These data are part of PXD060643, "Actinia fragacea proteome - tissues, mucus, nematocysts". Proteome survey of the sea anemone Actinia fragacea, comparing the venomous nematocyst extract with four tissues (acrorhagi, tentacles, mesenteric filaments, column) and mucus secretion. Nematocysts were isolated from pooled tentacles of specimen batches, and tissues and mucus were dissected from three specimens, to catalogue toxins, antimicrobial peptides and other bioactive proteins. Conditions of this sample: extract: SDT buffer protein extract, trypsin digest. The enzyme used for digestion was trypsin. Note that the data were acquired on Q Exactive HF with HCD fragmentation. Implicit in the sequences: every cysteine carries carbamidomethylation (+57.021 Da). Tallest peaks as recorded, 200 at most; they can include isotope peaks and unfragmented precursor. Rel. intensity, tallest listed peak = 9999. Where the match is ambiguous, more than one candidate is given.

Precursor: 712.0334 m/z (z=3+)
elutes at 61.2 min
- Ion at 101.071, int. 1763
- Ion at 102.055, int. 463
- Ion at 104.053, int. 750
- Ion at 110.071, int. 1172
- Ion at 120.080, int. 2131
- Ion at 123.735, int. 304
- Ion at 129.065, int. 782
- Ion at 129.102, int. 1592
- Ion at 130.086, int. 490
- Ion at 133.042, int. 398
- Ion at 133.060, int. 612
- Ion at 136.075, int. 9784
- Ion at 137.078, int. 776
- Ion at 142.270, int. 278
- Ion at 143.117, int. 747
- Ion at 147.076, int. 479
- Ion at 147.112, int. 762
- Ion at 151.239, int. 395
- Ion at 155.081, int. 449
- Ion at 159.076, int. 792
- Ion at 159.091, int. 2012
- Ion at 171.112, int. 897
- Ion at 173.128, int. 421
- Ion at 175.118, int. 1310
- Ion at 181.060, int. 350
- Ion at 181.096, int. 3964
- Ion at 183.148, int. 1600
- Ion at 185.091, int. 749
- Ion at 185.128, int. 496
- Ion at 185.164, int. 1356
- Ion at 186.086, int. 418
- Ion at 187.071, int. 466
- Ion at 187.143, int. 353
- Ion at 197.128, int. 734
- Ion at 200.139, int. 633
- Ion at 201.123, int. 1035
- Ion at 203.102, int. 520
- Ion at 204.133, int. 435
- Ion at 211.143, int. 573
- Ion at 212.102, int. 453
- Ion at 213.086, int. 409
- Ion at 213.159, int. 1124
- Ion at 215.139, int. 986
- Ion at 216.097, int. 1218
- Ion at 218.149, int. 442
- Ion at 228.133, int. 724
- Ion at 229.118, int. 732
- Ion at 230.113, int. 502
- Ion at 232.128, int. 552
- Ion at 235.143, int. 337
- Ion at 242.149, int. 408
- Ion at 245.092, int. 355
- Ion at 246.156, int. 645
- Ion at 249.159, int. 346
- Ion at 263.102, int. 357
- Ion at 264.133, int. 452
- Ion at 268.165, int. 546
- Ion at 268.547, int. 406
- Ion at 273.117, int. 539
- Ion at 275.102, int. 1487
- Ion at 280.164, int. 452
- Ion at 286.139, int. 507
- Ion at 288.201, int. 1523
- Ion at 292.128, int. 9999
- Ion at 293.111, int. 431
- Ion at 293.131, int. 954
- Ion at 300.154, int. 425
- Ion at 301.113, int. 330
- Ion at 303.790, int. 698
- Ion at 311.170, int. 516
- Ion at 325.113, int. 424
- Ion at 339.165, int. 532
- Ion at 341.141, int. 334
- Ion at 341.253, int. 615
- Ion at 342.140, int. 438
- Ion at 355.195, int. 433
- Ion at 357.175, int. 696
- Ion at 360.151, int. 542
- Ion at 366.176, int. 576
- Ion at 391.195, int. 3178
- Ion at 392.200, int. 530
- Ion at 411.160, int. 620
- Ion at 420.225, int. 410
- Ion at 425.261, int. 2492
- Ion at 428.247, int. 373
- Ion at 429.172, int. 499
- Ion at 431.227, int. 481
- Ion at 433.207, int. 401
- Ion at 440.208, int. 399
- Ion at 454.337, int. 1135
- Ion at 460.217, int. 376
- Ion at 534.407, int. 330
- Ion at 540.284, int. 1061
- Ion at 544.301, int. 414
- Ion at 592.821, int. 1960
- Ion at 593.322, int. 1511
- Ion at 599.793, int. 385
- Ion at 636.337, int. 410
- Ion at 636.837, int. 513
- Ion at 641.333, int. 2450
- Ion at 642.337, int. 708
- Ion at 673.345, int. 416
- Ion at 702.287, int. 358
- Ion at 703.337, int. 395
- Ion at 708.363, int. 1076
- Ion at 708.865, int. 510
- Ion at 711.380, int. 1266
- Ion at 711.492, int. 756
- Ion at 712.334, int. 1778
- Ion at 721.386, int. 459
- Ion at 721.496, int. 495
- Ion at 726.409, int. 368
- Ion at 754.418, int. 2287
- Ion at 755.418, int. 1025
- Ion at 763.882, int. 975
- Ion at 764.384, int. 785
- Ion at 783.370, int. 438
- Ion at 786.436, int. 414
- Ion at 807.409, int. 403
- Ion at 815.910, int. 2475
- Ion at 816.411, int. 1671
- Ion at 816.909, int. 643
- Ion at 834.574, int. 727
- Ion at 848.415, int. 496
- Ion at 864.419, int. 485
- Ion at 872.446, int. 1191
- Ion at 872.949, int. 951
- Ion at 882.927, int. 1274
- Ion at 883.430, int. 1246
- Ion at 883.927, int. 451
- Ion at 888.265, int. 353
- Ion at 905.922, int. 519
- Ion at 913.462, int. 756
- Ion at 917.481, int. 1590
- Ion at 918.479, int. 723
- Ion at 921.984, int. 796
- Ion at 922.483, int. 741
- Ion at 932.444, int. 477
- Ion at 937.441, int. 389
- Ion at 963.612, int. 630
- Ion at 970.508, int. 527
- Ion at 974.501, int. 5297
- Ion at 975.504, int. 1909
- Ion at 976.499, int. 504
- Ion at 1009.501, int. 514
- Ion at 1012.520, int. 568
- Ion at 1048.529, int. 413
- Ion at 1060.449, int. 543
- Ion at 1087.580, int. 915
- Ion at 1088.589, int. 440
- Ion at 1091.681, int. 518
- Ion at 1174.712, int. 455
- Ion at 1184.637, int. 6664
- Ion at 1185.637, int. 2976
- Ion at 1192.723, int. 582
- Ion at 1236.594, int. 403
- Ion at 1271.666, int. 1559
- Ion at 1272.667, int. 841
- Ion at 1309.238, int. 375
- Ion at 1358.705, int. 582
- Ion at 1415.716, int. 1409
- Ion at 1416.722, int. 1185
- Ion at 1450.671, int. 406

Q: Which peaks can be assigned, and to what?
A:
175.12	y1 +R
288.20	y2 +I
425.26	y3 +H
540.28	y4 +D
641.33	y5 +T
754.42	y6 +L
917.48	y7 +Y
974.50	y8 +G
1087.58	y9 +L
544.30	y9++
1184.64	y10 +P
592.82	y10++
1271.67	y11 +S
636.34	y11++
1358.71	y12 +S
1415.72	y13 +G
708.36	y13++
815.91	y15++ +SQ
872.45	y16++ +L
921.98	y17++ +V
292.13	b2 +YQ
391.20	b3 +V
763.88	y14-NH3++
913.46	y17-NH3++
275.10	b2-NH3
932.44	b9-H2O
264.13	a2
143.12	int(LG-CO)
171.11	int(LG)
173.13	int(LS-CO)
183.15	int(PL-CO)
185.09	int(SP)
185.16	int(VL-CO)
186.09	int(QG)
187.14	int(LT-CO)
197.13	int(LT-H2O)
200.14	int(QV-CO)
201.12	int(LS)
211.14	int(PL)
213.16	int(VL)
215.14	int(LT)
216.10	int(SQ)
228.13	int(QV)
268.17	int(PLG)
273.12	int(SQG)
355.20	int(SPLG)
360.15	int(SQGS)
366.18	int(DHI)
428.25	int(QVLS)
431.23	int(PLGY)
101.07	Q immonium
110.07	H immonium
136.08	Y immonium
137.08	Y immonium iso1
293.13	b2 iso1
392.20	b3 iso1
593.32	y10++ iso1
636.84	y11++ iso1
642.34	y5 iso1
708.87	y13++ iso1
755.42	y6 iso1
764.38	y14-NH3++ iso1
816.41	y15++ iso1
816.91	y15++ iso2
872.95	y16++ iso1
918.48	y7 iso1
922.48	y17++ iso1
975.50	y8 iso1
976.50	y8 iso2
1088.59	y9 iso1
1185.64	y10 iso1
1272.67	y11 iso1
1416.72	y13 iso1

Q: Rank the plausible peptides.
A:
1. YQVLSQGSSPLGYLTDHIR (0.99)

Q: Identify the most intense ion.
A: For m/z 292.128, the assignment is b2: the first 2 residues (YQ), charge 1+.